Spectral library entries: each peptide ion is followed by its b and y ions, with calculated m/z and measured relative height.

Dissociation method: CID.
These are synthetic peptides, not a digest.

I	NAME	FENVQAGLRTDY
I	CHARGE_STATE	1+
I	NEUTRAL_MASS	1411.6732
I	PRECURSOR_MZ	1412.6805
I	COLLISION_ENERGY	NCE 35
1265.612 <65> <y11>
1231.607 <10000> <b11>
1136.569 <2634> <y10>
1116.580 <285> <b10>
1022.527 <302> <y9>
1015.532 <685> <b9>
923.458 <92> <y8>
859.431 <119> <b8>
795.400 <192> <y7>
746.347 <26> <b7>
724.362 <133> <y6>
689.325 <91> <b6>
667.341 <41> <y5>
618.288 <48> <b5>
554.257 <55> <y4>
490.230 <61> <b4>
398.156 <5> <y3>
391.161 <4> <b3>

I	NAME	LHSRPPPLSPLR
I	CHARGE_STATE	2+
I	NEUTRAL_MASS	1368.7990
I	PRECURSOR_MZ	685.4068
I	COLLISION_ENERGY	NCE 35
1256.722 <5> <y11>
1195.695 <1643> <b11>
1119.663 <56> <y10>
1082.611 <58> <b10>
1032.631 <37> <y9>
985.558 <456> <b9>
898.526 <740> <b8>
876.530 <10000> <y8>
785.442 <67> <b7>
779.477 <580> <y7>
688.389 <11> <b6>
682.425 <36> <y6>
628.865 <685> <y11²⁺>
598.351 <517> <b11²⁺>
591.336 <183> <b5>
585.372 <164> <y5>
560.335 <672> <y10²⁺>
541.809 <236> <b10²⁺>
516.819 <320> <y9²⁺>
494.283 <3706> <b4>
493.283 <265> <b9²⁺>
472.288 <365> <y4>
438.769 <214> <y8²⁺>
393.224 <83> <b7²⁺>
390.242 <59> <y7²⁺>
385.256 <386> <y3>
344.698 <55> <b6²⁺>
338.182 <520> <b3>
288.203 <67> <y2>
251.150 <1870> <b2>

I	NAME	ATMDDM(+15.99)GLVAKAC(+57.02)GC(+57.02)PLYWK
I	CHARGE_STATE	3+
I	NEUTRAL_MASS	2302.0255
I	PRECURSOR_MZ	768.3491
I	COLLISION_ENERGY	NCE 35
1597.648 <11> <b15>
1452.713 <20> <y12>
1380.596 <43> <b13>
1353.644 <86> <y11>
1282.607 <48> <y10>
1220.565 <239> <b12>
1154.512 <629> <y9>
1149.528 <218> <b11>
1116.501 <303> <y19²⁺>
1083.475 <687> <y8>
1065.978 <10000> <y18²⁺>
1021.433 <691> <b10>
1000.457 <9085> <y17²⁺>
985.928 <541> <b18²⁺>
950.396 <712> <b9>
942.944 <2611> <y16²⁺>
923.444 <1487> <y7>
904.396 <468> <b17²⁺>
885.430 <2659> <y15²⁺>
866.423 <503> <y6>
851.327 <588> <b8>
811.913 <2626> <y14²⁺>
799.328 <478> <b15²⁺>
783.402 <475> <y13²⁺>
738.243 <876> <b7>
726.860 <4367> <y12²⁺>
719.312 <693> <b14²⁺>
706.392 <1304> <y5>
690.801 <251> <b13²⁺>
681.222 <757> <b6>
677.326 <3726> <y11²⁺>
641.807 <2659> <y10²⁺>
609.340 <356> <y4>
577.760 <378> <y9²⁺>
575.268 <223> <b11²⁺>
542.241 <513> <y8²⁺>
534.186 <316> <b5>
496.255 <427> <y3>
462.226 <175> <y7²⁺>
419.159 <289> <b4>
333.192 <397> <y2>
305.173 <16> <y4²⁺>
304.133 <79> <b3>

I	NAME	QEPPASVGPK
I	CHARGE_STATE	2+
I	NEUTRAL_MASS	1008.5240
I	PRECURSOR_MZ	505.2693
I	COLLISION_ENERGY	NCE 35
881.473 <117> <y9>
863.426 <79> <b9>
766.373 <79> <b8>
752.430 <3328> <y8>
709.352 <78> <b7>
655.377 <987> <y7>
610.283 <23> <b6>
558.325 <239> <y6>
523.251 <28> <b5>
487.287 <1459> <y5>
452.214 <106> <b4>
400.255 <221> <y4>
376.719 <10000> <y8²⁺>
355.161 <48> <b3>
328.192 <43> <y7²⁺>
301.187 <976> <y3>
258.108 <1072> <b2>
244.166 <255> <y2>
244.147 <255> <y5²⁺>
147.113 <27> <y1>

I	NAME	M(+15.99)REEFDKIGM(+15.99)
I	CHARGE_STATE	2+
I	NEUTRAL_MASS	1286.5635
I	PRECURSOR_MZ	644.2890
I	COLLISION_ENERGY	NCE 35
1140.535 <198> <y9>
1122.525 <723> <b9>
1065.503 <2424> <b8>
984.434 <886> <y8>
952.419 <5835> <b7>
855.392 <407> <y7>
824.324 <7422> <b6>
726.349 <1693> <y6>
709.297 <2418> <b5>
579.281 <1219> <y5>
562.229 <4949> <b4>
561.766 <4341> <b9²⁺>
533.255 <10000> <b8²⁺>
492.721 <949> <y8²⁺>
476.713 <1118> <b7²⁺>
464.254 <4001> <y4>
433.186 <549> <b3>
428.199 <125> <y7²⁺>
412.666 <149> <b6²⁺>
355.152 <27> <b5²⁺>
336.159 <1823> <y3>
304.144 <311> <b2>
290.144 <32> <y5²⁺>
223.075 <2676> <y2>

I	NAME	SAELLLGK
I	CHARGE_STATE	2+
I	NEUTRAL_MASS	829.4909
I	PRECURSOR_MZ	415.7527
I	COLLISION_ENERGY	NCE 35
743.466 <216> <y7>
684.393 <154> <b7>
672.429 <10000> <y6>
627.371 <1082> <b6>
543.386 <2910> <y5>
514.287 <951> <b5>
430.302 <1685> <y4>
401.203 <924> <b4>
372.237 <249> <y7²⁺>
336.718 <379> <y6²⁺>
317.218 <1630> <y3>
288.119 <1249> <b3>
272.197 <5> <y5²⁺>
204.134 <1401> <y2>
159.076 <3123> <b2>
147.113 <84> <y1>

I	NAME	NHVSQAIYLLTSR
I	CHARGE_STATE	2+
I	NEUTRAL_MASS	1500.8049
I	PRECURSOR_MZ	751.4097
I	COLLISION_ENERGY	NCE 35
1327.700 <76> <b12>
1250.710 <5103> <y11>
1240.668 <310> <b11>
1151.642 <10000> <y10>
1139.621 <1051> <b10>
1064.610 <1677> <y9>
1026.537 <952> <b9>
936.551 <2482> <y8>
913.453 <761> <b8>
865.514 <2081> <y7>
752.430 <19> <y6>
694.388 <1810> <y12²⁺>
637.305 <1455> <b6>
625.859 <36> <y11²⁺>
589.367 <1252> <y5>
576.325 <27> <y10²⁺>
570.314 <100> <b10²⁺>
566.268 <562> <b5>
476.283 <1294> <y4>
457.230 <19> <b8²⁺>
438.210 <422> <b4>
433.261 <65> <y7²⁺>
363.199 <1129> <y3>
351.178 <2803> <b3>
319.156 <19> <b6²⁺>
262.151 <237> <y2>
252.109 <2120> <b2>

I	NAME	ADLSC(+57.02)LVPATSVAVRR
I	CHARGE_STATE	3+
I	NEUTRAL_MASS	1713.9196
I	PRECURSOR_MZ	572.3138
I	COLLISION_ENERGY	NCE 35
1055.632 <4> <y10>
956.564 <11> <y9>
927.460 <15> <b9>
859.511 <5> <y8>
856.423 <5> <b8>
788.474 <21> <y7>
770.911 <47> <b15²⁺>
764.935 <1970> <y14²⁺>
759.371 <408> <b7>
708.393 <10000> <y13²⁺>
664.877 <9131> <y12²⁺>
660.302 <498> <b6>
584.862 <4890> <y11²⁺>
547.218 <486> <b5>
528.320 <4016> <y10²⁺>
501.326 <132> <y4>
478.785 <1981> <y9²⁺>
430.288 <32> <y3>
430.259 <32> <y8²⁺>
387.187 <669> <b4>
344.217 <51> <y6²⁺>
331.220 <45> <y2>
300.155 <528> <b3>
251.166 <13> <y4²⁺>
187.071 <152> <b2>
175.119 <19> <y1>
166.114 <4> <y2²⁺>

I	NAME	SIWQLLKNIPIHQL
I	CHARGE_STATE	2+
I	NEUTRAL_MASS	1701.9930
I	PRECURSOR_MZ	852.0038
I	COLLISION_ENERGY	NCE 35
1571.906 <43> <b13>
1502.884 <49> <y12>
1443.847 <828> <b12>
1316.805 <123> <y11>
1306.788 <2876> <b11>
1193.704 <469> <b10>
1188.746 <1050> <y10>
1096.651 <8027> <b9>
1075.662 <1727> <y9>
983.567 <1180> <b8>
962.578 <2213> <y8>
869.524 <302> <b7>
834.483 <7466> <y7>
808.488 <1484> <y13²⁺>
786.456 <10000> <b13²⁺>
751.946 <1272> <y12²⁺>
741.429 <1281> <b6>
722.427 <3875> <b12²⁺>
720.440 <3225> <y6>
658.906 <363> <y11²⁺>
628.345 <1071> <b5>
607.356 <8354> <y5>
597.356 <278> <b10²⁺>
548.829 <120> <b9²⁺>
538.335 <245> <y9²⁺>
515.261 <264> <b4>
510.303 <424> <y4>
492.287 <94> <b8²⁺>
435.266 <92> <b7²⁺>
417.745 <28> <y7²⁺>
397.219 <2319> <y3>
387.203 <106> <b3>
260.160 <172> <y2>